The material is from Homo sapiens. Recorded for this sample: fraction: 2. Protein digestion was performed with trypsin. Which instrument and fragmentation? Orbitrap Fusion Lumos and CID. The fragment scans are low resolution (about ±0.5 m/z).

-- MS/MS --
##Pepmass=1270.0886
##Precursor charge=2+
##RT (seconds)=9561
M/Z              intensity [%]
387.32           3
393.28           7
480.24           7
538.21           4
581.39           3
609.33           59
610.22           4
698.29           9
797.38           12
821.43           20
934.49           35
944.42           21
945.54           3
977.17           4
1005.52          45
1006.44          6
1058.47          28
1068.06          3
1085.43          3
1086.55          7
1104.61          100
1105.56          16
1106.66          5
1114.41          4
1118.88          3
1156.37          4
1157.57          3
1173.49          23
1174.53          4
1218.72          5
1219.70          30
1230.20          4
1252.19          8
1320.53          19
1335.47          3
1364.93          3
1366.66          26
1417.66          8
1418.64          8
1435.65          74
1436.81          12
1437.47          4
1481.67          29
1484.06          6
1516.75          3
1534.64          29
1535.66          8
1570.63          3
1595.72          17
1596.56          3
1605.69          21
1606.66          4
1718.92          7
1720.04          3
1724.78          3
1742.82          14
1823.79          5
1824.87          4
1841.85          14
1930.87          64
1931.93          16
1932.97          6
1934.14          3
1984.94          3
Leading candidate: [TMT6plex]-YSEPDLAVDFDNFVC[Carbamidomethyl]C[Trioxidation]LVR
Assignment confidence: 90%
Could also be: none in contention
PTMs: a TMT 6/10/11-plex tag on the N-terminus, carbamidomethylation on C15 and trioxidation on C16
Elemental formula: C108[13C]4H168N25[15N]O37S2
Calculated monoisotopic mass: 2538.1610 Da
Precursor error: +0.7 ppm
From protein: Calpain-1 catalytic subunit (CAPN1, P07384)
Position in protein: 663-681
Species: Homo sapiens
Measured neutral mass: 2538.163 Da
Order taken from the database: P4-D5, L17-R19
Explained peaks: 1104.61 = b(8) | 1435.65 = y(11) | 1930.87 = y(16) | 609.33 = b(3) | 1005.52 = b(7) | 934.49 = b(6) | 1219.70 = b(9) | 1534.64 = y(12) | 1481.67 = b(11) | 1058.47 = y(8) | 1366.66 = b(10) | 1173.49 = y(9) | 944.42 = y(7) | 1605.69 = y(13) | 821.43 = b(5) | 1320.53 = y(10) | 1595.72 = b(12) | 1931.93 = y(16) 13C | 1105.56 = b(8) 13C | 1742.82 = b(13) | 1841.85 = b(14) | 1436.81 = y(11) 13C | 797.38 = y(6) | 698.29 = y(5) | 1535.66 = y(12) 13C | 1417.66 = y(11)-H2O | 393.28 = b(1) | 1718.92 = y(14) | 480.24 = b(2) | 1086.55 = b(8)-H2O | 1006.44 = b(7) 13C | 1823.79 = b(14)-H2O | 1156.37 = y(9)-NH3 | 1174.53 = y(9) 13C | 1606.66 = y(13) 13C | 610.22 = b(3) 13C | 538.21 = y(4) | 1516.75 = y(12)-H2O | 1720.04 = y(14) 13C | 945.54 = y(7) 13C | 387.32 = y(3) | 1984.94 = b(15)-NH3 | 1724.78 = b(13)-H2O | 581.39 = a(3) | 1596.56 = b(12) 13C